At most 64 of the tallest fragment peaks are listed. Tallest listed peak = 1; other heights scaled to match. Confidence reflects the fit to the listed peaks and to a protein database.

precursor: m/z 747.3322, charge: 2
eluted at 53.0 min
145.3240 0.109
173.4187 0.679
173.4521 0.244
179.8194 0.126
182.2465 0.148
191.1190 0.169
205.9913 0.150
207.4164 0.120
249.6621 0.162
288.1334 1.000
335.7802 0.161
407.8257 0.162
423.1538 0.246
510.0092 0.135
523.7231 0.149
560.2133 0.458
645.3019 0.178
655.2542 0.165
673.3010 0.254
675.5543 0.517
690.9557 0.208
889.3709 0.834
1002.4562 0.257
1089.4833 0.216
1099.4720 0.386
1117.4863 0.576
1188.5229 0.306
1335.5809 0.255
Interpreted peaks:
- 423.1538: y3 +C[+58.0055]DK
- 560.2133: y4 +H
- 673.3010: y5 +L
- 889.3709: y7 +SE
- 1002.4562: y8 +L
- 1117.4863: y9 +S[+27.9949]
- 1188.5229: y10 +A
- 1335.5809: y11 +F
- 1099.4720: y9-H2O
- 288.1334: b3-H2O
Candidate peptides:
1) GTFAS[+27.9949]LSELHC[+58.0055]DK	40%

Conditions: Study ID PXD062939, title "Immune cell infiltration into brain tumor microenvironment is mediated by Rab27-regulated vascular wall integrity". The biological source of the sample is Mus musculus. The sample: genotype: Rab27a/b double heterozygous; time: 3 months of age. The digest was prepared with trypsin. Measurements were performed with Orbitrap Fusion as the instrument.